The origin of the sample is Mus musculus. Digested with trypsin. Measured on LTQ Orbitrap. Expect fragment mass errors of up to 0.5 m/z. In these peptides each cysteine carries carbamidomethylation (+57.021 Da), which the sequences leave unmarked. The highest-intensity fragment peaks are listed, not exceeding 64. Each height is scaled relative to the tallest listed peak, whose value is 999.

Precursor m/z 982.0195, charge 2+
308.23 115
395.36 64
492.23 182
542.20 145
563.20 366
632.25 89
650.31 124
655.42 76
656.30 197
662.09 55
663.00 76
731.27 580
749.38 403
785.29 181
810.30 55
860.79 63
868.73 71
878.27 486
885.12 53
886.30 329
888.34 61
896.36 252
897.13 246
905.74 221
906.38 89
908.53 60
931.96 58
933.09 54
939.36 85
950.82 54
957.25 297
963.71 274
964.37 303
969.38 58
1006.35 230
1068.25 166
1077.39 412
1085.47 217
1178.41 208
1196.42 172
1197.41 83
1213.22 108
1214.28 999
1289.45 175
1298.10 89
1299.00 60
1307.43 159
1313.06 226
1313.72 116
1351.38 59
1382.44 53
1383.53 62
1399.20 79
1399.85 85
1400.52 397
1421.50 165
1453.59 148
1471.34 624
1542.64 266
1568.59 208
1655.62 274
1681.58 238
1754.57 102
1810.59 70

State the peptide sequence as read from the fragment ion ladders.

With m/z 982.0195 and charge 2+, the precursor has a neutral mass of 1962.024 Da.

Start at 19.018 (water plus a proton) and follow the y series from the C-terminus:
y(n) 542.20: +523.18 = an unread stretch
y(n) 656.30: +114.10 = N
y(n) 785.29: +128.99 = E
y(n) 886.30: +101.01 = T
y(n) 957.25: +70.95 = A
y(n) 1085.47: +128.22 = K/Q
y(n) 1214.28: +128.81 = E
y(n) 1313.72: +99.44 = V
y(n) 1400.52: +86.80 = S
y(n) 1471.34: +70.82 = A
y(n) 1542.64: +71.30 = A
y(n) 1655.62: +112.98 = L/I
y(n) 1754.57: +98.95 = V
Subtracting the last y ion from MH+: 208.46 = maybe A + H; order not shown

Reading from the N-terminal end, the b series starts at a proton (1.007):
b(n) 308.23: +307.22 = maybe C(+57.02) + F, or C(+57.02) + M(+15.99); order not shown
b(n) 492.23: +184.00 = maybe A + L/I, or P + S; order not shown
b(n) 563.20: +70.97 = A
b(n) 650.31: +87.11 = S
b(n) 749.38: +99.07 = V
b(n) 878.27: +128.89 = E
b(n) 1006.35: +128.08 = K/Q
b(n) 1077.39: +71.04 = A
b(n) 1178.41: +101.02 = T
b(n) 1307.43: +129.02 = E
b(n) 1421.50: +114.07 = N
b(n) 1568.59: +147.09 = F
b(n) 1681.58: +112.99 = L/I
b(n) 1810.59: +129.01 = E
Gap from the last b ion to MH+ - H2O: 134.43 = an unread stretch

Sequence with mass gaps: {208.46}VLAASVE(K/Q)ATENFLE{134.43}. Each L may be isoleucine.

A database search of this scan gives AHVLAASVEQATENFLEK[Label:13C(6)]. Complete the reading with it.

AH weighs 208.096, for the gap of 208.46.
K[Label:13C(6)] weighs 134.115, for the gap of 134.43.
Calculated mass 1962.015 Da; observed 1962.024 Da.

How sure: high
Marked peaks: 308.23 -> b3, 492.23 -> b5, 542.20 -> y4, 563.20 -> b6, 632.25 -> b7-H2O, 650.31 -> b7, 656.30 -> y5, 731.27 -> b8-H2O, 749.38 -> b8, 785.29 -> y6, 868.73 -> y16-H2O++, 878.27 -> b9, 886.30 -> y7, 905.74 -> b17++, 939.36 -> y8-H2O, 957.25 -> y8, 1006.35 -> b10, 1068.25 -> y9-NH3, 1077.39 -> b11, 1085.47 -> y9, 1178.41 -> b12, 1196.42 -> y10-H2O, 1197.41 -> y10-H2O isotope, 1214.28 -> y10, 1289.45 -> b13-H2O, 1307.43 -> b13, 1313.72 -> y11, 1382.44 -> y12-H2O, 1383.53 -> y12-NH3, 1400.52 -> y12, 1421.50 -> b14, 1453.59 -> y13-H2O, 1471.34 -> y13, 1542.64 -> y14, 1568.59 -> b15, 1655.62 -> y15, 1681.58 -> b16, 1754.57 -> y16, 1810.59 -> b17